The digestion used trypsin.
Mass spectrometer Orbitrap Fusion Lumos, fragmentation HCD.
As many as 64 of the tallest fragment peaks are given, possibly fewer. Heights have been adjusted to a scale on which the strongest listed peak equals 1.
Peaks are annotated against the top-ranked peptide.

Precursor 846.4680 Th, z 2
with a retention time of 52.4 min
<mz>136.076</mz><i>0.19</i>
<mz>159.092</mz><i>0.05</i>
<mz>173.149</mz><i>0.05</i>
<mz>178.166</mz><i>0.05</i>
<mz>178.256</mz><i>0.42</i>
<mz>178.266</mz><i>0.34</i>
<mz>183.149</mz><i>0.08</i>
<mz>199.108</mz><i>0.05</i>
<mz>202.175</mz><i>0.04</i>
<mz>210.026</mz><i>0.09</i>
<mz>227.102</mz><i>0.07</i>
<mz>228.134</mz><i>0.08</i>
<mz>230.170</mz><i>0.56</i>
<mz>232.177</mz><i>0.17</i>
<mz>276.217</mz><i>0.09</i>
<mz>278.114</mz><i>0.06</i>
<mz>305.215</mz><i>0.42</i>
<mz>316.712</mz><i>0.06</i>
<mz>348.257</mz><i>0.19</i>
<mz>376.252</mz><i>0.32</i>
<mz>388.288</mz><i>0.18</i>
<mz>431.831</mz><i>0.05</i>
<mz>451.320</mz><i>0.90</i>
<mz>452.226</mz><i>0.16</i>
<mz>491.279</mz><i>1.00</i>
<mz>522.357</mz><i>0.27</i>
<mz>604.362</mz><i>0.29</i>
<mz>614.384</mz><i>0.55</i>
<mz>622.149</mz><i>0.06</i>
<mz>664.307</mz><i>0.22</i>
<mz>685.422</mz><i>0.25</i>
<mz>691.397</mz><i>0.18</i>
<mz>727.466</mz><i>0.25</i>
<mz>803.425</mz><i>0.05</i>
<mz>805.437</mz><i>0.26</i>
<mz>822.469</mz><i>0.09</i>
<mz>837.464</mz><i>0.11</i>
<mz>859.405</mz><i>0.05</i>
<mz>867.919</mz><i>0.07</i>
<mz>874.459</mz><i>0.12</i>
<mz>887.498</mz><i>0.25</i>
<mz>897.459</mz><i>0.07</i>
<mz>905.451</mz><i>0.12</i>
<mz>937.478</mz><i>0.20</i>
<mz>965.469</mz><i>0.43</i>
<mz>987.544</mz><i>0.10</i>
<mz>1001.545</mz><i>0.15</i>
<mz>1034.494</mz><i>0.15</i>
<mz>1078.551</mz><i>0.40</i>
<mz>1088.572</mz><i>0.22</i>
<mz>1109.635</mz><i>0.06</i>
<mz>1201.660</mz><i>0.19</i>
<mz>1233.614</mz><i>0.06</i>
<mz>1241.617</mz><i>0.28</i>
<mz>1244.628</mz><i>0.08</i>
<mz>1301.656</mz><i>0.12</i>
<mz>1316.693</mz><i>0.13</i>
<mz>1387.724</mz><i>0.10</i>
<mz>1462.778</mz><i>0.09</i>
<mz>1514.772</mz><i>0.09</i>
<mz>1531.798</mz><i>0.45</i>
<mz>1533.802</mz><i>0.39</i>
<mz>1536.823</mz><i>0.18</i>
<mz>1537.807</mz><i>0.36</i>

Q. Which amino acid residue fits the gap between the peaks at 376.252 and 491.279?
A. For a gap of 115.027, the match is aspartate (D), with residue mass 115.027.

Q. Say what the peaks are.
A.
* 451.32 = y(1) +K(tmtpro)
* 614.38 = y(2) +Y
* 727.47 = y(3) +L
* 887.50 = y(4) +C(cam)
* 1001.55 = y(5) +N
* 1088.57 = y(6) +S
* 1201.66 = y(7) +L
* 1316.69 = y(8) +D
* 376.25 = b(1) +(tmtpro)-A
* 491.28 = b(2) +D
* 604.36 = b(3) +L
* 691.40 = b(4) +S
* 805.44 = b(5) +N
* 965.47 = b(6) +C(cam)
* 1078.55 = b(7) +L
* 1241.62 = b(8) +Y
* 348.26 = a(1)
* 937.48 = a(6)
* 837.46 = precursor-H2O^2+
* 136.08 = imm. Y
* 305.22 = cleaved tag

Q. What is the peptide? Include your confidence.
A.
1) (tmtpro)-ADLSNC(cam)LYK(tmtpro) [0.99]

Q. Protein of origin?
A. Nebulette (Nebl, Q0II04), residues 95 to 103.

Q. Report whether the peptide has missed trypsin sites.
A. No.

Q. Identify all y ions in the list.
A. y1, y2, y3, y4, y5, y6, y7 and y8.

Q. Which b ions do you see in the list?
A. b1, b2, b3, b4, b5, b6, b7 and b8.